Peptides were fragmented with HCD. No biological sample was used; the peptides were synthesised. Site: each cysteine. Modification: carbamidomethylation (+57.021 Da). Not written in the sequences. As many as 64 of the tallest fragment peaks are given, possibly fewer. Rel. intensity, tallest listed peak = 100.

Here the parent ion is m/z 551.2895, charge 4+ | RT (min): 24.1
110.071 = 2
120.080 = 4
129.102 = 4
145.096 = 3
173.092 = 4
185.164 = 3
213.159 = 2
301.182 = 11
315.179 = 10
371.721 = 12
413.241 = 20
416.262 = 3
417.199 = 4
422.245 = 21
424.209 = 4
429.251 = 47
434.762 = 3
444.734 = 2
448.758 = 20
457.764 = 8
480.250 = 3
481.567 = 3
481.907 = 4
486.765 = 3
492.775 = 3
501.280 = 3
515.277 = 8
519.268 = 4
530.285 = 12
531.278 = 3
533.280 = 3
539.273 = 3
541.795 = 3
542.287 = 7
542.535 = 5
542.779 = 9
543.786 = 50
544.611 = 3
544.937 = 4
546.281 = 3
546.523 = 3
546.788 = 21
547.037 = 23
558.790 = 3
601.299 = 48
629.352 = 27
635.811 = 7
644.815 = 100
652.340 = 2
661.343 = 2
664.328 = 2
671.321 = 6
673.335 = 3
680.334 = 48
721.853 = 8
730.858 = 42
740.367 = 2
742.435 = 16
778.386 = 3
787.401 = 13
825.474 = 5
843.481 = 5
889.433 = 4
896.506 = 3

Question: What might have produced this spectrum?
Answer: AAHHLVLTASDGGDPVRTGTAR
Est. probability: 0.99

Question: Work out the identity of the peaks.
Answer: 110.071 -> imm. H | 145.096 -> int TA-CO | 173.092 -> int TA | 185.164 -> int LV-CO | 213.159 -> int LV | 315.179 -> b6++ | 371.721 -> b7++ | 413.241 -> b8-H2O++ | 417.199 -> b4+ | 422.245 -> b8++ | 429.251 -> y8++ | 448.758 -> b9-H2O++ | 457.764 -> b9++ | 481.567 -> b15+++ | 486.765 -> y9++ | 501.280 -> b10++ | 515.277 -> y10++ | 530.285 -> b5+ | 543.786 -> y11++ | 546.788 -> precursor-H2O++++ | 547.037 -> precursor-NH3++++ | 558.790 -> b11++ | 601.299 -> y12++ | 629.352 -> b6+ | 635.811 -> y13-H2O++ | 644.815 -> y13++ | 664.328 -> b14-H2O++ | 680.334 -> y14++ | 721.853 -> b15++ | 730.858 -> y15++ | 742.435 -> b7+ | 787.401 -> y16++ | 825.474 -> b8-H2O+ | 843.481 -> b8+ | 896.506 -> b9-H2O+

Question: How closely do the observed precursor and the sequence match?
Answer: Using the theoretical m/z of 551.2898, one obtains an error of -0.6 ppm.

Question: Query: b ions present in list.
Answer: b4, b5, b6, b7, b8, b9, b10, b11 and b15.

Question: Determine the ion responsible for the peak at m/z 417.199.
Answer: The peak at m/z 417.199 comes from b4+, that is, the first 4 residues (AAHH), charge 1+.